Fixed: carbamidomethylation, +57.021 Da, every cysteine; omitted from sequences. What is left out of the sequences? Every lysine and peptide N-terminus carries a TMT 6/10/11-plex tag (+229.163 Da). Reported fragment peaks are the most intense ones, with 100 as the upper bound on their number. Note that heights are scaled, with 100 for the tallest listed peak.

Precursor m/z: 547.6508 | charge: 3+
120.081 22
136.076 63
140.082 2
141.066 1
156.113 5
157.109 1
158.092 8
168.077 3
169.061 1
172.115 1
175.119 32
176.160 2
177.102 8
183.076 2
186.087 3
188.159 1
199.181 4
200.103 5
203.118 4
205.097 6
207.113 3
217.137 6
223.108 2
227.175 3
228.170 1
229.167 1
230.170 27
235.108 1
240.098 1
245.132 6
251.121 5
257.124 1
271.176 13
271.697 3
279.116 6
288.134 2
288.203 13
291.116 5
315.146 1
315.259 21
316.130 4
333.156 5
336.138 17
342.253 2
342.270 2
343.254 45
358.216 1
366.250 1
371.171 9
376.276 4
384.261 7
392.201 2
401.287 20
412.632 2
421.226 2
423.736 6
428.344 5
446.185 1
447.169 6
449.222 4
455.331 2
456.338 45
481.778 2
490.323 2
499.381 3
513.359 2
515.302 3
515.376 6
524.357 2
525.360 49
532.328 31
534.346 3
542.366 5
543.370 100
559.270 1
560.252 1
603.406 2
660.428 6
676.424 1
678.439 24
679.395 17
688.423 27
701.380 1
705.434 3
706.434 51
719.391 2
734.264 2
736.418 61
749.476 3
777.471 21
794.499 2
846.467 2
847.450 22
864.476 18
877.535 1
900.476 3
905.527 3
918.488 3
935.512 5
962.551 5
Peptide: IISYAQGFMLLR, probability 99%
Error: -1.0 ppm
Matched intensity: 87%
Bonds covered: 11 of 11
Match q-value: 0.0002
Protein: 6-phosphogluconate dehydrogenase, decarboxylating (PGD, P52209)
Organism: Homo sapiens
Observed mass: 1639.931 Da
Ion assignments: [(175.12, "y1"), (288.20, "y2"), (401.29, "y3"), (532.33, "y4"), (679.40, "y5"), (736.42, "y6"), (864.48, "y7"), (935.51, "y8"), (343.25, "b1"), (456.34, "b2"), (543.37, "b3"), (706.43, "b4"), (777.47, "b5"), (905.53, "b6"), (962.55, "b7"), (157.11, "y1-H2O"), (158.09, "y1-NH3"), (271.18, "y2-NH3"), (384.26, "y3-NH3"), (515.30, "y4-NH3"), (719.39, "y6-NH3"), (847.45, "y7-NH3"), (918.49, "y8-NH3"), (525.36, "b3-H2O"), (688.42, "b4-H2O"), (315.26, "a1"), (428.34, "a2"), (515.38, "a3"), (678.44, "a4"), (749.48, "a5"), (877.54, "a6"), (177.10, "internal GF-CO"), (186.09, "internal QG"), (199.18, "internal LL-CO"), (200.10, "internal AQ"), (205.10, "internal GF"), (207.11, "internal YA-CO"), (217.14, "internal ML-CO"), (227.18, "internal LL"), (235.11, "internal YA"), (245.13, "internal ML"), (251.12, "internal FM-CO"), (257.12, "internal AQG"), (279.12, "internal FM"), (333.16, "internal QGF"), (336.14, "internal GFM"), (358.22, "internal MLL"), (392.20, "internal FML"), (449.22, "internal GFML"), (120.08, "imm. F"), (136.08, "imm. Y"), (230.17, "intact tag")]

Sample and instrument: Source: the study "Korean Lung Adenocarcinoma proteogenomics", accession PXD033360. The sample was taken from Homo sapiens. Experimental condition: material: lung tissue; clinical group: never-smoker lung adenocarcinoma without EGFR or ALK alteration; extract: tryptic peptides, high-pH reversed-phase fraction, global proteome; fraction: 9. The proteins were cleaved with trypsin. Spectra were recorded on Q Exactive using HCD fragmentation.